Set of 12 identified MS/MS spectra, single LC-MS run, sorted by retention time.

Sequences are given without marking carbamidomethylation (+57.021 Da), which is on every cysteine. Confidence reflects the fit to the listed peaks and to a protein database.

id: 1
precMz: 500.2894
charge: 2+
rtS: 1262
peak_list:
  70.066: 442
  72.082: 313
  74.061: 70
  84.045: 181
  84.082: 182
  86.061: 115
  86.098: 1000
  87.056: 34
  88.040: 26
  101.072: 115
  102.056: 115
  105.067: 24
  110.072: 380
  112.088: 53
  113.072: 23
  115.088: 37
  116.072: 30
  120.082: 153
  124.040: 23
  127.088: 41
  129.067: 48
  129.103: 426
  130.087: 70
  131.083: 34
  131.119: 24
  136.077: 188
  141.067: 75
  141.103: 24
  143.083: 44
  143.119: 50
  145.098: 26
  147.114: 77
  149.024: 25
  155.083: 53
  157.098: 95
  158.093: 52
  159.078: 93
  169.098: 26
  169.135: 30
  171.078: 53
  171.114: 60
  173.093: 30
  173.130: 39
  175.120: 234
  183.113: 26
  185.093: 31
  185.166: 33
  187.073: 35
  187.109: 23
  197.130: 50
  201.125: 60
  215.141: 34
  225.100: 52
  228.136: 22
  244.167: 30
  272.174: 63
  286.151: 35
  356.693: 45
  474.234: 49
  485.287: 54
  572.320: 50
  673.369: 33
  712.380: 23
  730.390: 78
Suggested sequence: GVIGTSGGPVR
How sure: 0.99
Alternatives: n/a
Formula: C42H74N14O14
Precursor mass error: +13.3 ppm
Peak identities:
70.066 → imm P
72.082 → imm V
74.061 → imm T
86.098 → imm L/I
112.088 → imm R-NH3
127.088 → internal GP-CO
129.103 → a2+
131.083 → internal GT-CO
141.067 → internal GT-H2O
143.119 → internal IG-CO
155.083 → internal GP
157.098 → b2+
158.093 → y1-NH3+
159.078 → internal GT
169.135 → internal PV-CO
171.114 → internal IG
175.120 → y1+
197.130 → internal PV
356.693 → y8-H2O++
485.287 → y5+
572.320 → y6+
673.369 → y7+
712.380 → y8-H2O+
730.390 → y8+

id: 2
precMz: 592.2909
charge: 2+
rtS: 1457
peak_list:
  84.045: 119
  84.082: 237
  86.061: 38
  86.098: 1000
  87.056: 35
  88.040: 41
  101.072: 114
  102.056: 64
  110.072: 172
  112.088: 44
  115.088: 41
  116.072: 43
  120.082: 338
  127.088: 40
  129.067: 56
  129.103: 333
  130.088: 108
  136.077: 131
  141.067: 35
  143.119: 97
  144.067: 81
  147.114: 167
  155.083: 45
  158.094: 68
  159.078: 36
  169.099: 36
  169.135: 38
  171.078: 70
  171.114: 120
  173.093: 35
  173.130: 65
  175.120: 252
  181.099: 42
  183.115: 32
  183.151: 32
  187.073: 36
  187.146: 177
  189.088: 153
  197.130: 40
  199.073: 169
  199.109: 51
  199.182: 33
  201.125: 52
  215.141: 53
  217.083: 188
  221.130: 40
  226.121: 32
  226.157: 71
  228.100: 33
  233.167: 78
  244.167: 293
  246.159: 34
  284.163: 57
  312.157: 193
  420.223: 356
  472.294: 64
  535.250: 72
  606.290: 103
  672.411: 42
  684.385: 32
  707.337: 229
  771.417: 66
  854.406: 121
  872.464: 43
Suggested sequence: DTLFTADSGTR
How sure: 0.99
Alternatives: n/a
Formula: C49H78N14O20
Precursor mass error: +13.1 ppm
Peak identities:
86.098 → imm L/I
88.040 → a1+
112.088 → imm R-NH3
120.082 → imm F
141.067 → internal GT-H2O
155.083 → internal TA-H2O
158.094 → y1-NH3+
159.078 → internal GT
173.093 → internal TA
175.120 → y1+
187.073 → internal AD
187.146 → internal TL-CO
189.088 → a2+
197.130 → internal TL-H2O
199.073 → b2-H2O+
215.141 → internal TL
217.083 → b2+
312.157 → b3-H2O+
420.223 → y4+
535.250 → y5+
606.290 → y6+
707.337 → y7+
854.406 → y8+

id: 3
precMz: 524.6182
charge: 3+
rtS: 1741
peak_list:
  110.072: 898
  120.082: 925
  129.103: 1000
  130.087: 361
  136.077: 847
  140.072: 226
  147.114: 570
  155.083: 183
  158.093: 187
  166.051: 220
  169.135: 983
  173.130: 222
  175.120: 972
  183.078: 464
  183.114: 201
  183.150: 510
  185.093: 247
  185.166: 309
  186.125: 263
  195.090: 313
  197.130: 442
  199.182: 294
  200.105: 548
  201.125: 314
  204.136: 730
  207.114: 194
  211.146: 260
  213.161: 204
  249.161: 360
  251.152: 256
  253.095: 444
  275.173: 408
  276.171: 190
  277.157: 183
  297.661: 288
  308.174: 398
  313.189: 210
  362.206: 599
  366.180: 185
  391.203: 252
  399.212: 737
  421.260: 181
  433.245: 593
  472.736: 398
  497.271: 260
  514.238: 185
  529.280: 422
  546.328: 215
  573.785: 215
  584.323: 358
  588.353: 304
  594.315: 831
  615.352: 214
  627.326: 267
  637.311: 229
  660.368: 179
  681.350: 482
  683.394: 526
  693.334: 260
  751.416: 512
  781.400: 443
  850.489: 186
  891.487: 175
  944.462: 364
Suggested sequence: AQIIHDSFNLASAGK
How sure: 0.99
Alternatives: n/a
Formula: C69H110N20O22
Precursor mass error: +14.2 ppm
Peak identities:
110.072 → imm H
120.082 → imm F
129.103 → y1-H2O+
130.087 → y1-NH3+
147.114 → y1+
183.078 → b2-NH3+
186.125 → y2-H2O+
200.105 → b2+
204.136 → y2+
275.173 → y3+
313.189 → b3+
362.206 → y4+
366.180 → internal IHD
433.245 → y5+
546.328 → y6+
573.785 → y11++
660.368 → y7+
Apparently also in the isolation window: GHLLYVPLSPGQHR, charge 3, m/z 525.30; its peaks: y1+ 175.120, b2+ 195.090, b3+ 308.174, b4+ 421.260, b5+ 584.323, y5+ 594.315, y6+ 681.350, b6+ 683.394, y8+ 891.487

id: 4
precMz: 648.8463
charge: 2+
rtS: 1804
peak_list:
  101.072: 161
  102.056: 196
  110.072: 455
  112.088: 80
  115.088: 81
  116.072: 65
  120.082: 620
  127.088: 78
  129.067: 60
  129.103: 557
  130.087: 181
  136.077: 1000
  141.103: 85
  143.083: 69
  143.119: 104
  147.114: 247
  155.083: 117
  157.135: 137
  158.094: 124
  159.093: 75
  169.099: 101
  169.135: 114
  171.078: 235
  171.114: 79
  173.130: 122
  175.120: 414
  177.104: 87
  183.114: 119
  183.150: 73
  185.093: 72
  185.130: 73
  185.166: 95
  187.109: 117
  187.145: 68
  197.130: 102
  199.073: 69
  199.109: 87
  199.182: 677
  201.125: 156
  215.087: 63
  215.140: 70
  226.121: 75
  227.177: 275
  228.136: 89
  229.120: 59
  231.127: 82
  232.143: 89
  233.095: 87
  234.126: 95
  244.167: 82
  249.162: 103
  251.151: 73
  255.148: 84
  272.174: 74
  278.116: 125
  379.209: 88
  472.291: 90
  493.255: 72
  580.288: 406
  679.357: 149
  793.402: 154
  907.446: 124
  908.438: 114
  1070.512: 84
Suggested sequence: LLYNNVSNFGR
How sure: 0.99
Alternatives: n/a
Formula: C58H89N17O17
Precursor mass error: +12.2 ppm
Peak identities:
112.088 → imm R-NH3
120.082 → imm F
136.077 → imm Y
158.094 → y1-NH3+
169.099 → internal VS-H2O
175.120 → y1+
187.109 → internal VS
199.182 → a2+
227.177 → b2+
232.143 → y2+
278.116 → internal YN
379.209 → y3+
493.255 → y4+
580.288 → y5+
679.357 → y6+
793.402 → y7+
907.446 → y8+
1070.512 → y9+

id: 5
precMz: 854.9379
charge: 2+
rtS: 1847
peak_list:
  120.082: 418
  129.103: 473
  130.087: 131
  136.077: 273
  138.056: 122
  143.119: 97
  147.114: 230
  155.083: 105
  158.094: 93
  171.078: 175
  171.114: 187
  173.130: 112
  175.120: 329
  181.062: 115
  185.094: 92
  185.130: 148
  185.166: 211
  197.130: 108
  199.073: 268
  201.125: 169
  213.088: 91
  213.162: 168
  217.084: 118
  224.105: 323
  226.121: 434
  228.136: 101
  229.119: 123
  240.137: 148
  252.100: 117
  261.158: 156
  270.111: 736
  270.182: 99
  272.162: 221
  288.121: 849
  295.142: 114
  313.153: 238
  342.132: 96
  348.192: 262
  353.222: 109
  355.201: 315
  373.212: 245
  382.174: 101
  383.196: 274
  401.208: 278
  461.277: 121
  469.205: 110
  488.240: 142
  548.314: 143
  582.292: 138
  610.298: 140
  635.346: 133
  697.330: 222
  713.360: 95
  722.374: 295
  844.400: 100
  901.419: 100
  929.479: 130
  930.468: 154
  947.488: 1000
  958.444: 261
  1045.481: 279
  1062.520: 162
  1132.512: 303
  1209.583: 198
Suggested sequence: ESALVFDPQSSSISNK
How sure: 0.99
Alternatives: n/a
Formula: C73H117N19O28
Precursor mass error: +17.4 ppm
Peak identities:
120.082 → imm F
129.103 → y1-H2O+
130.087 → y1-NH3+
147.114 → y1+
173.130 → internal SI-CO
185.094 → internal DP-CO
185.130 → internal AL
185.166 → internal LV-CO
199.073 → b2-H2O+
201.125 → internal SI
213.088 → internal DP
213.162 → internal LV
217.084 → b2+
226.121 → internal PQ
261.158 → y2+
270.111 → b3-H2O+
272.162 → internal SAL
288.121 → b3+
295.142 → internal PQS-H2O
313.153 → internal PQS
348.192 → y3+
373.212 → a4+
383.196 → b4-H2O+
401.208 → b4+
461.277 → y4+
548.314 → y5+
635.346 → y6+
722.374 → y7+
929.479 → y9-H2O+
930.468 → y9-NH3+
947.488 → y9+
1045.481 → y10-NH3+
1062.520 → y10+
1209.583 → y11+
Apparently also in the isolation window: GSLGGGFSSGGFSGGSFSR, charge 2, m/z 854.40; its peaks: y1+ 175.120, y6+ 610.298, y7+ 697.330, y8+ 844.400, y9+ 901.419, y10+ 958.444, y12+ 1132.512

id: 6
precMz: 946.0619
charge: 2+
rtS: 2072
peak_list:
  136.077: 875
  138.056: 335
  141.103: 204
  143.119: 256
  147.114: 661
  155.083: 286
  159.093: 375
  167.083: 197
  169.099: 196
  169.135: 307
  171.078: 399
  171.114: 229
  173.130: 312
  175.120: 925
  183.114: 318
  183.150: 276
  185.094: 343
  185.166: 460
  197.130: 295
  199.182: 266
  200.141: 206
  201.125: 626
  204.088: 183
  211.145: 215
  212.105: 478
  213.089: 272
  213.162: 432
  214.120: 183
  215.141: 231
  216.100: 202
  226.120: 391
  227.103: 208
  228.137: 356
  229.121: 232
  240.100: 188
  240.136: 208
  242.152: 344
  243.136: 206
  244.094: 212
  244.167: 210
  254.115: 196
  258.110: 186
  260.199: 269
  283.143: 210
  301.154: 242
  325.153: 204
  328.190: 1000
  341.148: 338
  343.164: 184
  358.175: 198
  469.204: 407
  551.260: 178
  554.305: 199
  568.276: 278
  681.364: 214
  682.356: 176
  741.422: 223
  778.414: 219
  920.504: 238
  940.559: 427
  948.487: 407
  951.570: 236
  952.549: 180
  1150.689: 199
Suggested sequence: LVDIKGDPIPNEQVLIK
How sure: 0.90
Alternatives: n/a
Formula: C86H147N21O26
Precursor mass error: +14.1 ppm
Peak identities:
147.114 → y1+
185.166 → a2+
213.162 → b2+
260.199 → y2+
328.190 → b3+
741.422 → b7+
940.559 → y8+
951.570 → b9+
1150.689 → y10+

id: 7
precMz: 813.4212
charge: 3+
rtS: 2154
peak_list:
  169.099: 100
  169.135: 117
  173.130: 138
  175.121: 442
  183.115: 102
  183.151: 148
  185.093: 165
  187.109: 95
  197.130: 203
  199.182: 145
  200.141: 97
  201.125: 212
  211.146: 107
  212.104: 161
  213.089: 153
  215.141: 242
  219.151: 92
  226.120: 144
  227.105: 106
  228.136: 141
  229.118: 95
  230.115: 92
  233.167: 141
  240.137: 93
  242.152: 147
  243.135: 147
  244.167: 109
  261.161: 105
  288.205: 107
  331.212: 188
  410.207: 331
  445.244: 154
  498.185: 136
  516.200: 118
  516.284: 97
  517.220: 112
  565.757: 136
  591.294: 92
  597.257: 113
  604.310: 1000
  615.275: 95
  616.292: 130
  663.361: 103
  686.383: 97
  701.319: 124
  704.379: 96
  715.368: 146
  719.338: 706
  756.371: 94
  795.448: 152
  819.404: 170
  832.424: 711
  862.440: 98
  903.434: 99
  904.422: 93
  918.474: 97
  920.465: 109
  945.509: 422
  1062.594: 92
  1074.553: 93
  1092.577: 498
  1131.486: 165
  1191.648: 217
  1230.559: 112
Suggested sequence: QTSDTVSGEKDVVFLIDGSEGVR
How sure: 0.90
Alternatives: n/a
Formula: C103H168N28O40
Precursor mass error: +18.2 ppm
Peak identities:
169.099 → internal VS-H2O
173.130 → internal TV-CO
175.121 → y1+
183.115 → internal TV-H2O
187.109 → internal VS
201.125 → internal TV
212.104 → b2-H2O+
213.089 → b2-NH3+
229.118 → internal ID
230.115 → b2+
233.167 → internal FL-CO
261.161 → internal FL
331.212 → y3+
516.200 → b5-NH3+
565.757 → b11-H2O++
604.310 → y6+
701.319 → b7-H2O+
719.338 → y7+
832.424 → y8+
945.509 → y9+
1092.577 → y10+
1131.486 → b11-NH3+
1191.648 → y11+
1230.559 → b12-NH3+

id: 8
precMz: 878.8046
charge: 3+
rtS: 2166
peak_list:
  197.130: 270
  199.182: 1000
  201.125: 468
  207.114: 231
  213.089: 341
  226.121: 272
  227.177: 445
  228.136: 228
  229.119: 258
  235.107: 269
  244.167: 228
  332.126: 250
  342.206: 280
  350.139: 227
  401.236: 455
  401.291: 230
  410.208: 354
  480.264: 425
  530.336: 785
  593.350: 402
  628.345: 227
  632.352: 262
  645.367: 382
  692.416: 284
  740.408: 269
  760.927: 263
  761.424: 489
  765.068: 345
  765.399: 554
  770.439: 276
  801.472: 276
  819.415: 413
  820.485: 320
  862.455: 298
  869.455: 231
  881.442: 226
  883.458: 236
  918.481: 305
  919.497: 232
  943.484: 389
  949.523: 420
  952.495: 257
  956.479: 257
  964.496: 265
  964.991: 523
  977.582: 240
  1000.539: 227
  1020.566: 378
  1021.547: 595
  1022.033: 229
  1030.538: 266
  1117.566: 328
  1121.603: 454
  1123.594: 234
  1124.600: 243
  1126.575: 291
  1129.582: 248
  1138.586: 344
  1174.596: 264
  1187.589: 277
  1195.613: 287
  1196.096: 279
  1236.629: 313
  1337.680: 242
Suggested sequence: LLDSFIYEDQIRPQDRDELLR
How sure: 0.90
Alternatives: n/a
Formula: C116H184N32O38
Precursor mass error: +17.8 ppm
Peak identities:
199.182 → a2+
227.177 → b2+
332.126 → internal DSF-H2O
342.206 → b3+
350.139 → internal DSF
401.236 → y6++
401.291 → y3+
530.336 → y4+
628.345 → y5-NH3+
645.367 → y5+
760.927 → y12-H2O++
761.424 → y12-NH3++
765.068 → y18+++
765.399 → y18+++ M+1
801.472 → y6+
883.458 → y14-NH3++
964.496 → y15-H2O++
964.991 → y15-NH3++
1117.566 → b18++
1123.594 → y9-H2O+
1124.600 → y9-H2O+ M+1
1138.586 → y18-NH3++
1195.613 → y19-H2O++
1196.096 → y19-NH3++
1337.680 → b11+

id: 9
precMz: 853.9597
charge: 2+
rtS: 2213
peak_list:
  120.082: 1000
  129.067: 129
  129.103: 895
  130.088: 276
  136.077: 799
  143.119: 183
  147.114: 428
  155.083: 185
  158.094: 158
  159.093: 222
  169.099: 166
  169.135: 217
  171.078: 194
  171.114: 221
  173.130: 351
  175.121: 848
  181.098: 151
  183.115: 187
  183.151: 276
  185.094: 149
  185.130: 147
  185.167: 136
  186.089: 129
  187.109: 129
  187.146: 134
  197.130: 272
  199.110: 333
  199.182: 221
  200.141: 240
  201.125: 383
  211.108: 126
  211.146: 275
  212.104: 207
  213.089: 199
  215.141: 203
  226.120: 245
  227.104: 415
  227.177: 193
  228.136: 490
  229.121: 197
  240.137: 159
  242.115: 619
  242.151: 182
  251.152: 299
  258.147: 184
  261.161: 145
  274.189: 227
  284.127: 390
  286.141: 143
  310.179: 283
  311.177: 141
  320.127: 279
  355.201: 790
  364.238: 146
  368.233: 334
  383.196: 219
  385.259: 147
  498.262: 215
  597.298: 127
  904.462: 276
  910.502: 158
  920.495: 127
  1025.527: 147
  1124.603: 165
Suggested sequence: SLPEGVVDGIEIYSTK
How sure: 0.90
Alternatives: n/a
Formula: C76H123N17O27
Precursor mass error: +16.1 ppm
Peak identities:
129.103 → y1-H2O+
130.088 → y1-NH3+
136.077 → imm Y
147.114 → y1+
173.130 → a2+
183.115 → b2-H2O+
201.125 → b2+
498.262 → y4+
910.502 → y8+
1025.527 → y9+
1124.603 → y10+

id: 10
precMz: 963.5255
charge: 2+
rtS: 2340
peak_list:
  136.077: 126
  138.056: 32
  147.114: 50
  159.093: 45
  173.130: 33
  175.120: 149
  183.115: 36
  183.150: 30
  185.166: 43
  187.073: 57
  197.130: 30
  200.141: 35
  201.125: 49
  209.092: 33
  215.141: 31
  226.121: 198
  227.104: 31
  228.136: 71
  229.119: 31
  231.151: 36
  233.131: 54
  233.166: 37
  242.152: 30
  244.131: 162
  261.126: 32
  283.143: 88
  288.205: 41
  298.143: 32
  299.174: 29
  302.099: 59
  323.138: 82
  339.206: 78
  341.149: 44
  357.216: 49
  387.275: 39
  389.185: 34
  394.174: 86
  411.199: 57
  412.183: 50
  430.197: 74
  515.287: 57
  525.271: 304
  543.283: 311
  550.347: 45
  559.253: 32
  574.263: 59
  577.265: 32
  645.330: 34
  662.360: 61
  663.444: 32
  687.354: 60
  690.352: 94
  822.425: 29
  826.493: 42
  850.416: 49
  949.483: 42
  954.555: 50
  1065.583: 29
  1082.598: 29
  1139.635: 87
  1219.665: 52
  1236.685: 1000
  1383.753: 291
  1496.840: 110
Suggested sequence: ADDKLFPGQQYLYVLR
How sure: 0.99
Alternatives: n/a
Formula: C90H136N22O25
Precursor mass error: +16.5 ppm
Peak identities:
136.077 → imm Y
175.120 → y1+
187.073 → b2+
244.131 → internal DK
283.143 → internal PGQ
288.205 → y2+
302.099 → b3+
357.216 → internal DKL
387.275 → y3+
411.199 → internal PGQQ
412.183 → b4-H2O+
430.197 → b4+
515.287 → a5+
525.271 → b5-H2O+
543.283 → b5+
574.263 → internal PGQQY
662.360 → a6+
687.354 → internal PGQQYL
690.352 → b6+
826.493 → y6+
954.555 → y7+
1065.583 → y8-NH3+
1139.635 → y9+
1219.665 → y10-NH3+
1236.685 → y10+
1383.753 → y11+
1496.840 → y12+

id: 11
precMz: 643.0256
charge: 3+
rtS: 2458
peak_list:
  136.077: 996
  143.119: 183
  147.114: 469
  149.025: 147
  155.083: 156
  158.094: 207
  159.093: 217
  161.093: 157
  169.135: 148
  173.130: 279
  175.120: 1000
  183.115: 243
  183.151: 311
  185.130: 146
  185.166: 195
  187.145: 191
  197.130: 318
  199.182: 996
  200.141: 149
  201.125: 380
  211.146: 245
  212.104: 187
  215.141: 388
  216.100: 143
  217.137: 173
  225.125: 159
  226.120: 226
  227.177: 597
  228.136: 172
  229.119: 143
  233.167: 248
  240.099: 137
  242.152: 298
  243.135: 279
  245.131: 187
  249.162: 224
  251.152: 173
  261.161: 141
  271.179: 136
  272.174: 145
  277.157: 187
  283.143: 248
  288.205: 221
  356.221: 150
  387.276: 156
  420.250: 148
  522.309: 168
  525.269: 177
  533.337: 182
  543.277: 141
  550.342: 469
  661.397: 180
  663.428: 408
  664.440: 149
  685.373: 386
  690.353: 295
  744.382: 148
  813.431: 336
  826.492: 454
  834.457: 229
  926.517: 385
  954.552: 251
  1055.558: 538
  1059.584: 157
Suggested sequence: ADDKLFPGQQYLYVLR as its M+1 isotope
How sure: 0.90
Alternatives: n/a
Formula: C90H136N22O25
Peak identities:
136.077 → imm Y
158.094 → y1-NH3+
175.120 → y1+
271.179 → y2-NH3+
283.143 → internal PGQ
288.205 → y2+
387.276 → y3+
525.269 → b5-H2O+
543.277 → b5+
550.342 → y4+
663.428 → y5+
690.353 → b6+
826.492 → y6+
954.552 → y7+

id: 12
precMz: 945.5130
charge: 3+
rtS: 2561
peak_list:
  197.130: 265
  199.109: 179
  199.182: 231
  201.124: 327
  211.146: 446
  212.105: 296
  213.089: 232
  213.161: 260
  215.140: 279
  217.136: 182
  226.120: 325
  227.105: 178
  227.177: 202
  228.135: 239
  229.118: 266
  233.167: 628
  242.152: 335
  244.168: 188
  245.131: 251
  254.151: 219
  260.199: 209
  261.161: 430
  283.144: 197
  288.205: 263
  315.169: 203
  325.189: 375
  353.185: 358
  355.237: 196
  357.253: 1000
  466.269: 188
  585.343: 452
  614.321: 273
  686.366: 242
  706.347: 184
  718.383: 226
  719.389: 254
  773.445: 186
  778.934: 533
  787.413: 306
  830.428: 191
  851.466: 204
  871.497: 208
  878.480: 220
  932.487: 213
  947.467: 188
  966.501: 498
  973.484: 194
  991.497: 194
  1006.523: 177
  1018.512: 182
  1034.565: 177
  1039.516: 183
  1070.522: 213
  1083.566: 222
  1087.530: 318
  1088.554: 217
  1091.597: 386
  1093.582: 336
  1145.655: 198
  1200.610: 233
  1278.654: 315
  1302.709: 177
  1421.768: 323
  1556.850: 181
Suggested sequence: FLLDYKADPSQPPSALGYTWNIPIK
How sure: 0.90
Alternatives: n/a
Formula: C135H200N30O37
Precursor mass error: +17.0 ppm
Peak identities:
233.167 → a2+
242.152 → internal ALG
260.199 → y2+
261.161 → b2+
315.169 → internal KAD
325.189 → internal NIP
353.185 → internal PPSA
357.253 → y3+
466.269 → internal PPSAL
778.934 → y14++
851.466 → b7+
871.497 → y7+
966.501 → b8+
973.484 → b18-H2O++
1034.565 → y8+
1083.566 → y20-NH3++
1091.597 → y9+
1278.654 → b11+
1556.850 → y14+

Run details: Organisms in this study: Rattus norvegicus and Cavia porcellus. Sample details: run type: fraction series; material: cochlea (whole tissue); health: healthy; extract: SDS-PAGE in-gel trypsin digest; fraction: gel slice 2. Enzymatic digestion was performed using trypsin. Setup: Q Exactive, HCD.